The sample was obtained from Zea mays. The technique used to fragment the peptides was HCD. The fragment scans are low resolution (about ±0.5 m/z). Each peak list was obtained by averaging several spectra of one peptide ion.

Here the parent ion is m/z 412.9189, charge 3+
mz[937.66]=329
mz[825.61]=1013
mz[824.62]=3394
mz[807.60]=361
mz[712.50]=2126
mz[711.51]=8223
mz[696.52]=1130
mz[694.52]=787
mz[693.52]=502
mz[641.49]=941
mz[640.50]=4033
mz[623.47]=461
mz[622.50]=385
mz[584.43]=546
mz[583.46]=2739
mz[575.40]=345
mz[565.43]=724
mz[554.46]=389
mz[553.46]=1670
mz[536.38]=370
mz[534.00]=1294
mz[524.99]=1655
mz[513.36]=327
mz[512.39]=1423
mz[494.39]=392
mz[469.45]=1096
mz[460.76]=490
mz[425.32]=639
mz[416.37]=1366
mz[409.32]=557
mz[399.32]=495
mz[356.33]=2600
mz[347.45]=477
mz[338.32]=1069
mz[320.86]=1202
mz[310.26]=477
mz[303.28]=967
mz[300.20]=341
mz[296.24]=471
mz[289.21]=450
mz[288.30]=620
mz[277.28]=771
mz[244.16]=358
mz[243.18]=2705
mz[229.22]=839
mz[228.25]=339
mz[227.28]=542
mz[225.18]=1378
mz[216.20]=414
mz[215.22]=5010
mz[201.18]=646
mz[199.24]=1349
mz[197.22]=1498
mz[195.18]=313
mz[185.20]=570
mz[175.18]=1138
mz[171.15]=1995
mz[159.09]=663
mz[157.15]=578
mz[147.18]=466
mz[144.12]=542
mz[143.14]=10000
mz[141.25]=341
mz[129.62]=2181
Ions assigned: 147.18 y1, 303.28 y2, 416.37 y3, 553.46 y4, 277.28 y4++, 640.50 y5, 320.86 y5++, 711.51 y6, 824.62 y7, 937.66 y8, 469.45 y8++, 534.00 y9++, 583.46 y10++, 171.15 b2, 300.20 b3, 399.32 y3-NH3, 536.38 y4-NH3, 622.50 y5-H2O, 623.47 y5-NH3, 693.52 y6-H2O, 694.52 y6-NH3, 807.60 y7-NH3, 524.99 y9-H2O++, 143.14 a2, 356.33 y6++ or y9+++, 554.46 y4 M+1, 641.49 y5 M+1, 712.50 y6 M+1, 825.61 y7 M+1
Best candidate: AVELIASHLRK (0.99)
Calculated mass: 1235.7350 Da